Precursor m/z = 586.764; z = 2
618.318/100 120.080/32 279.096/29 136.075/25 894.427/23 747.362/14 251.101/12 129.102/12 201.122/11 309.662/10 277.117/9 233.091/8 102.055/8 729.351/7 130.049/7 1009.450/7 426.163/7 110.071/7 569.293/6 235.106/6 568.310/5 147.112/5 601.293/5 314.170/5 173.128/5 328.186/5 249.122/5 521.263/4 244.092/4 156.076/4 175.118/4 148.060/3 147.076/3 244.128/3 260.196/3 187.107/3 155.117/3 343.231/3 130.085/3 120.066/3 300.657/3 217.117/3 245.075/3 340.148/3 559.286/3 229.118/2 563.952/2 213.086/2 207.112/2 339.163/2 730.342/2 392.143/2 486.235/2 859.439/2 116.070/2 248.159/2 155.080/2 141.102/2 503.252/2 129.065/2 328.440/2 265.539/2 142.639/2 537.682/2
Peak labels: 618.318 [y6], 120.080 [immonium F], 279.096 [b2], 136.075 [immonium Y], 894.427 [y8], 747.362 [y7], 251.101 [a2], 309.662 [y6²⁺], 277.117 [internal FE], 102.055 [immonium E], 729.351 [y7-H2O], 1009.450 [y9], 426.163 [b3], 601.293 [y6-NH3], 249.122 [internal FE-CO], 521.263 [y5], 175.118 [y1], 300.657 [y6-H2O²⁺], 392.143 [internal DFE], 155.080 [internal PG], 503.252 [y5-H2O]
Top candidate: YDFEPGTTSR
Estimated confidence: high
Lower-ranked matches: none close
PTMs: none
Backbone bonds with an ion: 6 of 9
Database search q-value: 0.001
Protein match: Recombinase family protein (GXM18_05160, A0ABX6JG49)
Order not shown by the fragments: G6-S9

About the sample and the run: Sample origin: Blautia producta ATCC 27340 = DSM 2950. Experimental condition: strain: DSM 2950; genome: CP039126; material: cells; time: exponential phase; medium: YCFA; extract: low-molecular-weight fraction, basic depletion (ACN/TEAB). The digesting enzyme was trypsin. Ions fragmented via HCD.